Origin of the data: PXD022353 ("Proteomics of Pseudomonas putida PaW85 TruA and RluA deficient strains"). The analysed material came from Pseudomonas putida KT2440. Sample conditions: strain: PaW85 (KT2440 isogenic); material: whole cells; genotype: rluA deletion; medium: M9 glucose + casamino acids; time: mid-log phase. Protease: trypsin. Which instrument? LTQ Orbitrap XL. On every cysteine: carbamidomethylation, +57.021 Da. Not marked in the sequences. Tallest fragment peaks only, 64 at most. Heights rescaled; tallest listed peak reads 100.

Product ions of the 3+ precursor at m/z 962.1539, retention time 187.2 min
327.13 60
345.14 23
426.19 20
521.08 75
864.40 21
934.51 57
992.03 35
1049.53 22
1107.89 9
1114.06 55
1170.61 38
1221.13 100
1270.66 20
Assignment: DAGTVTLEDN[Deamidated]GIGMSREDVIAHLGTIAK, highly likely, 90%
Mods: deamidation on N10
Share of listed intensity explained: 80%
Cleavages seen: 7 of 27
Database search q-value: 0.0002
Protein: Chaperone protein HtpG (htpG, Q88FB9)
Organism: Pseudomonas putida
Observed mass: 2883.440 Da
Order taken from the database: D1-T4, G11-K28
Annotated peaks: 934.51: y18 2+, 992.03: y19 2+, 1049.53: y20 2+, 1114.06: y21 2+, 1170.61: y22 2+, 1221.13: y23 2+, 1270.66: y24 2+, 345.14: b4, 327.13: b4-H2O, 426.19: b5-H2O